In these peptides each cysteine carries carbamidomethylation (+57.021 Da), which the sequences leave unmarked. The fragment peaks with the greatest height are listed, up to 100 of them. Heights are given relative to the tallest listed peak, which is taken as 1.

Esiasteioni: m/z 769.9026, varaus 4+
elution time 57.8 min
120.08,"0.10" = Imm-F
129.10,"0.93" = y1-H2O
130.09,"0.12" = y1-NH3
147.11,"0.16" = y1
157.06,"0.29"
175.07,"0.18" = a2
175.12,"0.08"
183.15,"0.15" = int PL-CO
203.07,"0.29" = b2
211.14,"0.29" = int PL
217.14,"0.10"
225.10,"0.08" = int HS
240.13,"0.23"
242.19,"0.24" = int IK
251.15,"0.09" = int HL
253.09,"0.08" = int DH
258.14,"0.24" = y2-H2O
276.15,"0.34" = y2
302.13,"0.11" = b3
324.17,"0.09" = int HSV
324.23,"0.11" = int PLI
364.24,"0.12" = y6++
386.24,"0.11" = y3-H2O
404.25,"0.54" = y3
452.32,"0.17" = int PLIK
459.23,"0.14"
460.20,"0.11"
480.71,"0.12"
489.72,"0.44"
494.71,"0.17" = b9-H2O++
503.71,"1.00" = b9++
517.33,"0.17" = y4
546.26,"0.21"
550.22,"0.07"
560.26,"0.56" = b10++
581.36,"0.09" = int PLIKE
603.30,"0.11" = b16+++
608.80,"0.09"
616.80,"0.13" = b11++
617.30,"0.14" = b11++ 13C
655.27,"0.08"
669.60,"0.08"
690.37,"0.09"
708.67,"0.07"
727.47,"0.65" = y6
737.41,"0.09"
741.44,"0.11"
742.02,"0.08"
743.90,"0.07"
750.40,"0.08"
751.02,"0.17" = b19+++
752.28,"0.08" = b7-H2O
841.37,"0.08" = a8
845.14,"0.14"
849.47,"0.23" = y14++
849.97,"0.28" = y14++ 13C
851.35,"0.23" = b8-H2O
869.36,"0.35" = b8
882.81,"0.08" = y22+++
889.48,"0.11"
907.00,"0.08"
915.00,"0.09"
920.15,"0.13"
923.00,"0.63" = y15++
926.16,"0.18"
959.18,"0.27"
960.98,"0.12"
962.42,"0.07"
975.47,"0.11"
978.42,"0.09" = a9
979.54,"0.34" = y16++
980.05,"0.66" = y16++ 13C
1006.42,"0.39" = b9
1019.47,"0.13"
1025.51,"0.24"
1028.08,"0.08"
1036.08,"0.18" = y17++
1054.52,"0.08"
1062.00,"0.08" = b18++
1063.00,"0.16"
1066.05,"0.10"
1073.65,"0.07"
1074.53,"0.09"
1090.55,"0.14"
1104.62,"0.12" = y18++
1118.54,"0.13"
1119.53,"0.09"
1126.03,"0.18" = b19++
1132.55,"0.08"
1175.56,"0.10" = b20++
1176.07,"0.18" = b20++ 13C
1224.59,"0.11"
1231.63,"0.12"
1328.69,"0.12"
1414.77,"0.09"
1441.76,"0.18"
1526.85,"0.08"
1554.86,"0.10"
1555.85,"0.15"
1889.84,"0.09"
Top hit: SDVEDHSVHLLFSANRWEQVPLIKEK
Match confidence: 99%
Mods: none
Theoretical neutral mass: 3075.5778 Da
Precursor error: +1.1 ppm
Matched intensity: 65%
Protein's organism: Homo sapiens
Stretches of unproven order: S1-D2, D5-V8, S13-R16, W17-E18, P21-L22

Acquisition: Origin (species): Homo sapiens. Sample details: clinical group: histologically normal; time: fetal; material: ovary; extract: basic reversed-phase peptide fractionation; method: basic reversed-phase fractionation, LTQ Orbitrap Elite; fraction: 13. Proteins were cut into peptides with trypsin. For these spectra the fragmentation method was HCD.